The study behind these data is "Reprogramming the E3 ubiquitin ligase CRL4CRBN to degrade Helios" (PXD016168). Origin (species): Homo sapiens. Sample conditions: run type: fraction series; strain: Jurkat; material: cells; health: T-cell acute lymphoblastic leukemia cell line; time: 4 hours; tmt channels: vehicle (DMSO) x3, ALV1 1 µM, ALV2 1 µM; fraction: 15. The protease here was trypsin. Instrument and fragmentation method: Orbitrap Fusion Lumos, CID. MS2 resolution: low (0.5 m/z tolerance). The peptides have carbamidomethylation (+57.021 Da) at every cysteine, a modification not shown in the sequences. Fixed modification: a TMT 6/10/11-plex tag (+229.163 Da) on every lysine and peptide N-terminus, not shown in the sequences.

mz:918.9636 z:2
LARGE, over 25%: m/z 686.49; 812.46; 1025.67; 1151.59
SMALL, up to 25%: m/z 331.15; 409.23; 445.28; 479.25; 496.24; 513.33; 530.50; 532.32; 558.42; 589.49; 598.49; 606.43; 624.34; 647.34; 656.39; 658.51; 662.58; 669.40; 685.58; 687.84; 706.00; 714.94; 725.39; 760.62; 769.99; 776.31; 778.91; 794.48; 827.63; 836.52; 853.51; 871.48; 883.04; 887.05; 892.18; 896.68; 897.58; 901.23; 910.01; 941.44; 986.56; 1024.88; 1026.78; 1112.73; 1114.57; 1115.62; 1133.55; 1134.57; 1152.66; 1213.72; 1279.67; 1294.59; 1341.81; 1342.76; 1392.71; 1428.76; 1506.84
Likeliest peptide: TNLQPLESTQSQDF
Match probability: 99%
Modifications: only the fixed ones
Molecular formula: C76[13C]4H126N19[15N]O29
Monoisotopic mass: 1835.9104 Da
Bonds covered: 9 of 13
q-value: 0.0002
From protein: DNA replication complex GINS protein PSF2 (GINS2, Q9Y248)
Residues: 172-185
Organism: Homo sapiens
Measured neutral mass: 1835.913 Da
Peaks accounted for: y_3 409.23, b_2 445.28, y_4 496.24, b_3 558.42, y_5 624.34, b_4 686.49, y_6 725.39, y_7-H2O 794.48, y_7 812.46, b_6 896.68, b_6 iso1 897.58, y_8 941.44, b_7 1025.67, b_7 iso1 1026.78, b_8 1112.73, y_10-H2O 1133.55, y_10 1151.59, y_10 iso1 1152.66, b_9 1213.72, y_11 1279.67, b_10 1341.81, b_10 iso1 1342.76, b_11 1428.76